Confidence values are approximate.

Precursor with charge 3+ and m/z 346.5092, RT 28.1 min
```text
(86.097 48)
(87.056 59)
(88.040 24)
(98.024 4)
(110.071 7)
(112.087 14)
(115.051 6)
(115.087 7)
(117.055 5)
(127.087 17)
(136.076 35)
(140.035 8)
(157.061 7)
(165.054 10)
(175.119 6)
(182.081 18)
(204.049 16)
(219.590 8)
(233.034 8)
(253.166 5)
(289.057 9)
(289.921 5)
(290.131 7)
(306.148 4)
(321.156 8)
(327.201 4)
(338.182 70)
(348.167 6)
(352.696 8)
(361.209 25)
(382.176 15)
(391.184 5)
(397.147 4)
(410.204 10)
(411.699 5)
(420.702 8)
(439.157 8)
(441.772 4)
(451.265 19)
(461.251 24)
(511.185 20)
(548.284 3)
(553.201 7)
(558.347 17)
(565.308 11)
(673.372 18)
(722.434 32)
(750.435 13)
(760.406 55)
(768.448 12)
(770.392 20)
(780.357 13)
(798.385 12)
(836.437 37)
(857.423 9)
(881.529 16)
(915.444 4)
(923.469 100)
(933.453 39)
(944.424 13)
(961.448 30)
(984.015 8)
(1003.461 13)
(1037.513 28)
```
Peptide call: NSDRNIRY (0.99)
PTMs: none
Precursor mass error: +0.7 ppm
Bond coverage: 7 of 7
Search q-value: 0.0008
Protein match: AP-1 complex subunit gamma-like 2 (AP1G2, O75843)
Residues: 320-327
Species: Homo sapiens
Identified fragments:
m/z 86.10: L/I immonium
m/z 87.06: a1
m/z 88.04: D immonium
m/z 112.09: R-NH3 immonium
m/z 136.08: Y immonium
m/z 182.08: y1
m/z 321.16: y2-NH3
m/z 338.18: y2
m/z 352.70: y5-NH3++
m/z 361.21: y5++
m/z 410.20: y6-NH3++
m/z 451.27: y3
m/z 548.28: y4-NH3
m/z 565.31: y4
m/z 836.44: y6
m/z 923.47: y7
m/z 1037.51: precursor

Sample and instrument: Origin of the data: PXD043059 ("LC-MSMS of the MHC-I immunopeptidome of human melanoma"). Organism(s): Homo sapiens. Sample conditions: extract: MHC class I immunoprecipitated peptides. Peptides analyzed as is, no protease digest. The mass spectrometer used for acquisition was orbitrap.